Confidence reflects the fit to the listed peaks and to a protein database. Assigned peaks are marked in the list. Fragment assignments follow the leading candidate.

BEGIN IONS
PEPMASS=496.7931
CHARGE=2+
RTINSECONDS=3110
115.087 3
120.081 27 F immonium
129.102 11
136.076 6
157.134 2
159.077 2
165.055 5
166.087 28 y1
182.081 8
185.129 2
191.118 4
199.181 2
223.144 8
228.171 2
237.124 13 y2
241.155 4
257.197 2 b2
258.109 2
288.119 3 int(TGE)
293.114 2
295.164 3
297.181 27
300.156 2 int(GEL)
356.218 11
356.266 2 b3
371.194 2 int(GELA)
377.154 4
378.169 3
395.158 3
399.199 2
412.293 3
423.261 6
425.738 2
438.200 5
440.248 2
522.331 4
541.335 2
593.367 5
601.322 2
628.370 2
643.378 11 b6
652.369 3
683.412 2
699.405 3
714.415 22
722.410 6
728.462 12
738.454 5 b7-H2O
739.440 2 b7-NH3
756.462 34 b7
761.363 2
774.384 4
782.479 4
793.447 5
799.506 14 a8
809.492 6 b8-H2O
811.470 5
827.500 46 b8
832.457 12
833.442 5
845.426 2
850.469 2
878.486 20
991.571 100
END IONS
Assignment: KKVTGELAF
How sure: 0.99
Mods: none
Monoisotopic mass: 991.5702 Da
Matched intensity: 36%
Bond coverage: 5 of 8
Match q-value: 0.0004
From protein: Condensin-2 complex subunit G2 (NCAPG2, Q86XI2)
Taxon: Homo sapiens
Probably mixed in: AAQEAVKLY, charge 2, m/z 496.78; its peaks: y1 182.08, y2 295.16, y3 423.26, y4 522.33, y5 593.37, y6 722.41, b8 811.47, y7 850.47

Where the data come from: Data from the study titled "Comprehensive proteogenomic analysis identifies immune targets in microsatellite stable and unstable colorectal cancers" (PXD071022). The sample is from Homo sapiens. The sample: material: primary tumor tissue (colon); clinical group: colorectal adenocarcinoma; extract: HLA class I peptides (W6/32 immunoprecipitation). Data were acquired on peptides that had not been treated with a protease. Acquisition instrument: Orbitrap Ascend.